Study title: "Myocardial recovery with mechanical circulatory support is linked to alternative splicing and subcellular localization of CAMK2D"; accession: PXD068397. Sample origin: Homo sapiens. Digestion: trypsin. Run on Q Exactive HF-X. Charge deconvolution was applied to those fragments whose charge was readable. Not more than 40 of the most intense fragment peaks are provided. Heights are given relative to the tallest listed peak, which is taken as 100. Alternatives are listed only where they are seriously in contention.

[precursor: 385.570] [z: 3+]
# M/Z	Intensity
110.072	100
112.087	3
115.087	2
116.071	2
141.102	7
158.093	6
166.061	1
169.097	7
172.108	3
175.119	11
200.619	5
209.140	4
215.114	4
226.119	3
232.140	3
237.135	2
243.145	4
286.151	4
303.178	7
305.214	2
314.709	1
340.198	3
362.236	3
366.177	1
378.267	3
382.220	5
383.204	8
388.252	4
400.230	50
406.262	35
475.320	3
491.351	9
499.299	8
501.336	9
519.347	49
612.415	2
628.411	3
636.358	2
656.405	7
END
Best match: (+304.21)-TIHVPAGR (confident)
Modifications: a TMTpro tag on the N-terminus
Chemical formula: C45[13C]7H88N14[15N]2O13
Calculated monoisotopic mass: 1153.6892 Da
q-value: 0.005
Organism: Homo sapiens
Matched peaks: immonium H 110.072, immonium R-17 112.087, PA-28 internal 141.102, y1-17 158.093, PA internal 169.097, y1 175.119, y4^2+ 200.619, HV-28 internal 209.140, y2-17 215.114, PAG internal 226.119, y2 232.140, HV internal 237.135, y3-17 286.151, y3 303.178, whole tag 305.214, a1 378.267, y4-18 382.220, y4-17 383.204, y4 400.230, b1 406.262, a2 491.351, y5 499.299, b2-18 501.336, b2 519.347, a3 628.411, y6 636.358, b3 656.405